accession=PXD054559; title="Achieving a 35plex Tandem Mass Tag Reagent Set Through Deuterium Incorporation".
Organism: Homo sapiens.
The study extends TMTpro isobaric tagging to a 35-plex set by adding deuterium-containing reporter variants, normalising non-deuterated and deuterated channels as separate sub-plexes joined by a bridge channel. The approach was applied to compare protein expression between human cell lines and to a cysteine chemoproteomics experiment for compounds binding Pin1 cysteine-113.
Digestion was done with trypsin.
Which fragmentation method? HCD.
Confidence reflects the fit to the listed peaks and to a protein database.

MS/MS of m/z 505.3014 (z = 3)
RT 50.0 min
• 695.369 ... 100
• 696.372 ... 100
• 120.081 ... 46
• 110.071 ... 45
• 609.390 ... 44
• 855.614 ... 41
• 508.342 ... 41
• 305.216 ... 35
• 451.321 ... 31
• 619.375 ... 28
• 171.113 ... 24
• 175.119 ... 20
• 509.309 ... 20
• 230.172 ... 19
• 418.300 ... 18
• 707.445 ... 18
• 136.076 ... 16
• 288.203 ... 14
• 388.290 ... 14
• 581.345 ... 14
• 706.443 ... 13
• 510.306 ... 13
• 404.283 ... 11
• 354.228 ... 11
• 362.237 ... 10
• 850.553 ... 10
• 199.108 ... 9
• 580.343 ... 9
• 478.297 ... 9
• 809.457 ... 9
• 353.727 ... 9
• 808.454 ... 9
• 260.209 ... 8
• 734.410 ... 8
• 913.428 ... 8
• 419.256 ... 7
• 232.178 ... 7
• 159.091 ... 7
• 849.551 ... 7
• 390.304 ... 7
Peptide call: [+304.2071]-GFADIPTGK[+304.2071]
Certainty: near certain, 99%
Other contenders: none
Modified residues: a TMTpro tag on the N-terminus and a TMTpro tag on K9
Calculated mass: 1512.8797 Da
Precursor error: +1.7 ppm
Cleavages seen: 8 of 8
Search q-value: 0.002
Taxon: Homo sapiens
Measured neutral mass: 1512.882 Da
Residues the ladder does not order: none
Assigned peaks: 120.08: immonium F | 305.22: intact tag | 353.73: y4++ | 362.24: b1 | 451.32: y1 | 508.34: y2 | 509.31: b2 | 580.34: b3 | 609.39: y3 | 695.37: b4 | 706.44: y4 | 808.45: b5 | 809.46: b5 isotope